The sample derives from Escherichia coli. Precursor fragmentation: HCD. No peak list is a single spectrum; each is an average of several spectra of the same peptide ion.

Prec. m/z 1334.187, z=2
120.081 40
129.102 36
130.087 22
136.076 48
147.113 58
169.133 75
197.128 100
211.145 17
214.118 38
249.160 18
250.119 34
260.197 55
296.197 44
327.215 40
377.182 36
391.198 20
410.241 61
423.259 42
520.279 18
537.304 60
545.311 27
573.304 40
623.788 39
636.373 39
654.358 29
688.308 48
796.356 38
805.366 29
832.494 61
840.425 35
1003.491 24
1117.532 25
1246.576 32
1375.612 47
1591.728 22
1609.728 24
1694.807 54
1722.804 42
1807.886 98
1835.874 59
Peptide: LGRPTEGEYNEEFSLLPVVNYLK
Probability correct: 0.99
Modifications: none
Elemental formula: C122H187N29O38
Calculated monoisotopic mass: 2666.3592 Da
Matched intensity: 95%
Protein: Phosphoglycerate kinase (pgk, P0A799)
Position in protein: 60-82
Taxon: Escherichia coli
Labelled peaks: 197.128 is PV internal, 1807.886 is a16, 169.133 is PV-CO internal, 410.241 is PVVN internal, 832.494 is y7, 537.304 is y4, 1835.874 is b16, 147.113 is y1, 260.197 is y2, 1694.807 is a15, 688.308 is b12^2, 136.076 is imm. Y, 1375.612 is b12, 296.197 is PVV internal, 1722.804 is b15, 423.259 is y3, 120.081 is imm. F, 327.215 is b3, 573.304 is PVVNY internal, 623.788 is b11^2, 636.373 is y5, 796.356 is b14-H2O^2, 214.118 is VN internal, 377.182 is VNY internal, 129.102 is y1-H2O, 840.425 is b8, 1246.576 is b11, 805.366 is b14^2, 654.358 is b6, 1117.532 is b10, 1609.728 is b14, 1003.491 is b9, 130.087 is y1-NH3, 1591.728 is b14-H2O, 391.198 is NYL internal, 520.279 is y4-NH3, 211.145 is LP internal